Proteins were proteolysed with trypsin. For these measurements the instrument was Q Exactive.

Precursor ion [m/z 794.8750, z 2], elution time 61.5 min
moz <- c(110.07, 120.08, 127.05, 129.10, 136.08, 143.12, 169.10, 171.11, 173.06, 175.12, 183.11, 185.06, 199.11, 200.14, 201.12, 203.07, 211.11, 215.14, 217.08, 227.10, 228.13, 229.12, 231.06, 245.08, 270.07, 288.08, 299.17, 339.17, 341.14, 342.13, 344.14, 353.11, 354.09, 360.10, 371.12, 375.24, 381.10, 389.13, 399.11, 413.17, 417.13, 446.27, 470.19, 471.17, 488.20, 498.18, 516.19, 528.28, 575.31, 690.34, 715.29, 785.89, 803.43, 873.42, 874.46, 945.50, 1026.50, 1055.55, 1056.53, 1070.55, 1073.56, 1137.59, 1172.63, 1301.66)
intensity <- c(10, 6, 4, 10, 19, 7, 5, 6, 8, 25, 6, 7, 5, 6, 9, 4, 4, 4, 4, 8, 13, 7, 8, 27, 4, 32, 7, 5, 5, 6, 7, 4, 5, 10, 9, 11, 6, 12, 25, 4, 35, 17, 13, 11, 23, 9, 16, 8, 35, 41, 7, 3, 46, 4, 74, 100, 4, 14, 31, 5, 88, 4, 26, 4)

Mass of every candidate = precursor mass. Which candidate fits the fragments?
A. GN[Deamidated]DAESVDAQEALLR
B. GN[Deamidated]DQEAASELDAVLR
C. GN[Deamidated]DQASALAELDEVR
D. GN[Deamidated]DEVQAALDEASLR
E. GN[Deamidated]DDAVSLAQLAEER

D
Matched b and y ions: 4 for A, 4 for B, 4 for C, 16 for D and 4 for E.

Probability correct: 0.98
Fragment matches: y1 at 175.12, y3 at 375.24, y4 at 446.27, y5 at 575.31, y6 at 690.34, y7 at 803.43, y8 at 874.46, y9 at 945.50, y10 at 1073.56, y11 at 1172.63, y12 at 1301.66, b2 at 173.06, b3 at 288.08, b4 at 417.13, b5 at 516.19, b7 at 715.29, y10-H2O at 1055.55, y10-NH3 at 1056.53, y10-H2O²⁺ at 528.28, b3-H2O at 270.07, b4-H2O at 399.11, b5-H2O at 498.18, a4 at 389.13, a5 at 488.20, internal SL-H2O at 183.11, internal VQ-CO at 200.14, internal SL at 201.12, internal N[Deamidated]D-CO at 203.07, internal EV-H2O at 211.11, internal DE-CO at 217.08, internal VQ at 228.13, internal EV at 229.12, internal N[Deamidated]D at 231.06, internal DE at 245.08, internal VQA at 299.17, internal DEV at 344.14, internal N[Deamidated]DE at 360.10